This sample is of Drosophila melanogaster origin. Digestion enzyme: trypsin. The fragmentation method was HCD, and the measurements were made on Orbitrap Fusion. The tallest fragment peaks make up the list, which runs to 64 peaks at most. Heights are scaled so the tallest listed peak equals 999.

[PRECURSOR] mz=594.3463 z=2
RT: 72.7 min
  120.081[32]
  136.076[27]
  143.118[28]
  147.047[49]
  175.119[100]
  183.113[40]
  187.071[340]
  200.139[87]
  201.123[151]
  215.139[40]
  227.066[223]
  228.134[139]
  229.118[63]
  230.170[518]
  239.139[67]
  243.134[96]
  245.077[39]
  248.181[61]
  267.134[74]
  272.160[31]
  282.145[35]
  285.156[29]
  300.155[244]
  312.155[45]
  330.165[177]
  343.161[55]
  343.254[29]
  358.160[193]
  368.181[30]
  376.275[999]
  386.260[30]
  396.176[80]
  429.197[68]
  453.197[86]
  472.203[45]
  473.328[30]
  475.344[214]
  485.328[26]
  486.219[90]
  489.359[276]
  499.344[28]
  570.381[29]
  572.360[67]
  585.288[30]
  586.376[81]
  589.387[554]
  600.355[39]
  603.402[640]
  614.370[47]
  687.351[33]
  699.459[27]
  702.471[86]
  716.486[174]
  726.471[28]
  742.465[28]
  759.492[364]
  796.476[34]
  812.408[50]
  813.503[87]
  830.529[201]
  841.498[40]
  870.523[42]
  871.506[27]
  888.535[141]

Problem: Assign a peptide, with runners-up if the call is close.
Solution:
1) [+42.0106]-SDININLK[+229.1629]: 0.99

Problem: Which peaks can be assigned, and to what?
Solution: 200.139 [int(IN-CO)], 201.123 [int(DI-CO)], 227.066 [b2-H2O], 228.134 [int(IN)], 229.118 [int(DI)], 230.170 [whole tag], 245.077 [b2], 330.165 [a3], 343.161 [int(DIN)], 358.160 [b3], 376.275 [y1], 472.203 [b4], 489.359 [y2], 585.288 [b5], 586.376 [y3-NH3], 603.402 [y3], 699.459 [y4-NH3], 716.486 [y4], 812.408 [b7], 813.503 [y5-NH3], 830.529 [y5]

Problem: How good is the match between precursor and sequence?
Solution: Error +1.7 ppm vs. calculated m/z 594.3453.